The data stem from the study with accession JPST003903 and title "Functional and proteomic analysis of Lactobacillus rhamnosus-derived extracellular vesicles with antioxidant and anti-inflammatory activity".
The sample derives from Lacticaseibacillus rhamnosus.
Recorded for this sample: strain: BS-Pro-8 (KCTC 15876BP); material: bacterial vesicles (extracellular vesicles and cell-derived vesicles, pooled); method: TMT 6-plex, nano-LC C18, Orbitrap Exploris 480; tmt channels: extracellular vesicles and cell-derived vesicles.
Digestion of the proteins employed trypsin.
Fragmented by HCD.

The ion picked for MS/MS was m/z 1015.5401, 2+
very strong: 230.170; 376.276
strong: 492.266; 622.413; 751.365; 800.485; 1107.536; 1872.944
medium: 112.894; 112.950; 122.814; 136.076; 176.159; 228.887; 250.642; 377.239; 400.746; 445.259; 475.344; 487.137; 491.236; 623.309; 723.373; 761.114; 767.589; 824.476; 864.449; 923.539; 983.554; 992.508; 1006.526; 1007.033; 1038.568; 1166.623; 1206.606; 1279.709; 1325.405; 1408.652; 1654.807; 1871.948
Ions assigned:
y1 376.276
y2 475.344
y3 622.413
y5 824.476
y6 923.539
y7 1038.568
y8 1166.623
y9 1279.709
b1 377.239
b2 492.266
b3 623.309
b4 751.365
b5 864.449
b6 992.508
b7 1107.536
b8 1206.606
b10 1408.652
b12 1654.807
a4 723.373
parent-H2O++ 1006.526
parent-NH3++ 1007.033
cleaved tag 230.170
Candidate: [+229.1629]-FDMQIQDVSDFVK[+229.1629]
Assignment confidence: secure, 99%
Share of listed intensity explained: 69% | Protein match: Aspartate--tRNA ligase (aspS, A0A508Z836) | Position in protein: 294-306 | Neutral mass: 2029.066 Da | Order not shown by the fragments: S9-D10